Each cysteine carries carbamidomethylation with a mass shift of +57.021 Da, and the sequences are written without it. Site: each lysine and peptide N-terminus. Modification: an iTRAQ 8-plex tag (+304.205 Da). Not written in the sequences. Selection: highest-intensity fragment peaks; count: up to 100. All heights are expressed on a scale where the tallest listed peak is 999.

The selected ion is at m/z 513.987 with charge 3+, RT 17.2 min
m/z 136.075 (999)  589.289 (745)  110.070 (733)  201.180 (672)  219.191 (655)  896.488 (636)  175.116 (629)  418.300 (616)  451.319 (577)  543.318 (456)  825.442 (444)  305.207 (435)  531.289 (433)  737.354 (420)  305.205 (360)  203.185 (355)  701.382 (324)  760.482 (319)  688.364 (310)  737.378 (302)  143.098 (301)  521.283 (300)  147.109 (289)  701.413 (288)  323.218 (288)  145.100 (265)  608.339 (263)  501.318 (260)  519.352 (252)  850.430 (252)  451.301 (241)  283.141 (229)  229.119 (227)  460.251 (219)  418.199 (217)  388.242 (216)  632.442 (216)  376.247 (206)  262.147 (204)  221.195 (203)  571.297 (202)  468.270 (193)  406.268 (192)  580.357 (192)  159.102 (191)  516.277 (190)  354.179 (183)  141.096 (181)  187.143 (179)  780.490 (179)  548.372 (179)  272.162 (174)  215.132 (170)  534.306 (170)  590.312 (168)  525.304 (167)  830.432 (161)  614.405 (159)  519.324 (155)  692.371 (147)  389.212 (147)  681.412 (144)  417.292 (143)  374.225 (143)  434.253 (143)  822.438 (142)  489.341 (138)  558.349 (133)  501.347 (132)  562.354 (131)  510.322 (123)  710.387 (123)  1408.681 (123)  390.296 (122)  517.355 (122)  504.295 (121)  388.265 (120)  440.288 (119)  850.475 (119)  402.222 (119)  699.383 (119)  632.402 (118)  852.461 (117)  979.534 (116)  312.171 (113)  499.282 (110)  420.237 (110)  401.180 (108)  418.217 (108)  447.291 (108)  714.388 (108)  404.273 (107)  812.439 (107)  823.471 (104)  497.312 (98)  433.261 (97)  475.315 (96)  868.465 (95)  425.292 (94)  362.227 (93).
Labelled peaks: 451.319 -> y(1); 580.357 -> y(2); 681.412 -> y(3); 780.490 -> y(4); 418.300 -> b(1); 519.352 -> b(2); 632.442 -> b(3); 760.482 -> b(4); 562.354 -> y(2)-H2O; 390.296 -> a(1)
Possible peptides: {"ITLQVTEK": "90%"}
Modified residues: only the fixed ones
Elemental formula: C55[13C]14H122N16[15N]2O20
Matched intensity: 12%
Cleavages seen: 7 of 7
Species: Arachis hypogaea
Precursor neutral mass: 1538.939 Da
Stretches of unproven order: none

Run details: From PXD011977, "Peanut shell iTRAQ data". Taxonomy: Arachis hypogaea. Sample details: run type: fraction series; material: shell; extract: high-pH reversed-phase peptide fraction; itraq channels: mixed treatment conditions. Cleavage enzyme: trypsin. Instrument used: TripleTOF 5600.